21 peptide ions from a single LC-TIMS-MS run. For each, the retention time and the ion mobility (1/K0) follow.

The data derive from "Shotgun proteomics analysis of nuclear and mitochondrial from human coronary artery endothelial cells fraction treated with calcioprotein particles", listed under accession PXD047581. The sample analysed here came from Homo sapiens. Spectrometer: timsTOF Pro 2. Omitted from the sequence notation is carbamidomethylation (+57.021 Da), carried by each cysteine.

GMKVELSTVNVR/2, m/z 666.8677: 21.4 min, 1/K0 0.958
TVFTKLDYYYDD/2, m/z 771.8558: 34.6 min, 1/K0 1.015
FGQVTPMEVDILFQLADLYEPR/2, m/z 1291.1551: 54.4 min, 1/K0 1.351
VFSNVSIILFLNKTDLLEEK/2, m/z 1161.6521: 50.8 min, 1/K0 1.382
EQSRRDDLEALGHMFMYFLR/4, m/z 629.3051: 49.7 min, 1/K0 0.897
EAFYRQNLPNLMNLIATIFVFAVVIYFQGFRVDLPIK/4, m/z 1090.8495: 54.8 min, 1/K0 1.202
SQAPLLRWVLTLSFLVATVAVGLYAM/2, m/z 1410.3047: 54.9 min, 1/K0 1.438
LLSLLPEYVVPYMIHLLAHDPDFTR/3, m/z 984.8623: 54.1 min, 1/K0 1.085
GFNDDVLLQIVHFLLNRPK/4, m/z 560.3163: 53.4 min, 1/K0 0.816
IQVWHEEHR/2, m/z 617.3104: 9.7 min, 1/K0 0.918
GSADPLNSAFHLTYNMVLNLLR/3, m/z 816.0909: 54.3 min, 1/K0 0.930
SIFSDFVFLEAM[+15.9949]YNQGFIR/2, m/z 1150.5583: 52.8 min, 1/K0 1.368
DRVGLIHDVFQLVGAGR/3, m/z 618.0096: 44.5 min, 1/K0 0.816
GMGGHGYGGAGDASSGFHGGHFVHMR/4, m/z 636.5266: 15.9 min, 1/K0 0.900
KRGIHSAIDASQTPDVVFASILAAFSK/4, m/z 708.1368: 50.7 min, 1/K0 0.861
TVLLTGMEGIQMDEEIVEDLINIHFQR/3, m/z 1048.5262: 54.1 min, 1/K0 1.197
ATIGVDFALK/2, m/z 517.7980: 34.2 min, 1/K0 0.845
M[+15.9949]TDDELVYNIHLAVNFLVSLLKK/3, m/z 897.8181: 54.5 min, 1/K0 1.107
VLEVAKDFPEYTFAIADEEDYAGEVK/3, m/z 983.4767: 46.2 min, 1/K0 1.030
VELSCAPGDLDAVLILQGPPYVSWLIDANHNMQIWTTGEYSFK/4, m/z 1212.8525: 54.1 min, 1/K0 1.164
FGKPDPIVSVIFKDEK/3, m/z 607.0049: 34.8 min, 1/K0 0.933